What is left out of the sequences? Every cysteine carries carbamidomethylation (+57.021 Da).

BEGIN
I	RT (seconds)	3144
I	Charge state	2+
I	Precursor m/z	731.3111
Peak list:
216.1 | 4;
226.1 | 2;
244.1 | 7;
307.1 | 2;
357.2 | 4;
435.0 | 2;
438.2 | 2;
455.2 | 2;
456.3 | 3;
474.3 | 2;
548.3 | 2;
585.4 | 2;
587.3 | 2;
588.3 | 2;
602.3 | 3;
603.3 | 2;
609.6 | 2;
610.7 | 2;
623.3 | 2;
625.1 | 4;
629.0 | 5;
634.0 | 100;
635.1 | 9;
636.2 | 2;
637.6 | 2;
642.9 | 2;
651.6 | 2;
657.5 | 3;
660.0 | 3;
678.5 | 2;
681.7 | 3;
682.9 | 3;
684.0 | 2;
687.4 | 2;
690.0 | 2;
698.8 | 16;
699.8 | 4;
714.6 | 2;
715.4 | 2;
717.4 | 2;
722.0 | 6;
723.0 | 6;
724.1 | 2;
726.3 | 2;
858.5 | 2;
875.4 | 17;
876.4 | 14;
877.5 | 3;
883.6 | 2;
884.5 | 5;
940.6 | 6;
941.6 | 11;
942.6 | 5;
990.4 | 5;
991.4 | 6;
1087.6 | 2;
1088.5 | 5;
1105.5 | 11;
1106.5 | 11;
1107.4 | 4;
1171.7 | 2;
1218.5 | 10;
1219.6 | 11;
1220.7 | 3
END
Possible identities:
* NELDDPDDLQCK (secure, 99%)
Formula: C58H92N16O26S; Explained intensity: 20%; Bonds covered: 6 of 11; Protein match: Translation initiation factor eIF2B subunit delta (EIF2B4, Q9UI10); Residues: 455-466; Peptide ends: one end was not made by the enzyme
Assignments: 216.1 [a2], 226.1 [b2-H2O], 244.1 [b2], 307.1 [y2], 357.2 [b3], 455.2 [b4-NH3], 548.3 [y4], 587.3 [b5], 875.4 [y7], 990.4 [y8], 1088.5 [y9-NH3], 1105.5 [y9], 1218.5 [y10]

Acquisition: This sample is of Homo sapiens origin. Recorded for this sample: strain: HEK293 Flp-In T-REx; material: centrosome-nucleus complexes; extract: streptavidin pull-down (BioID). Protein digestion was performed with trypsin. Acquisition: CID on Orbitrap Fusion. Fragment m/z values are accurate only to about 0.5.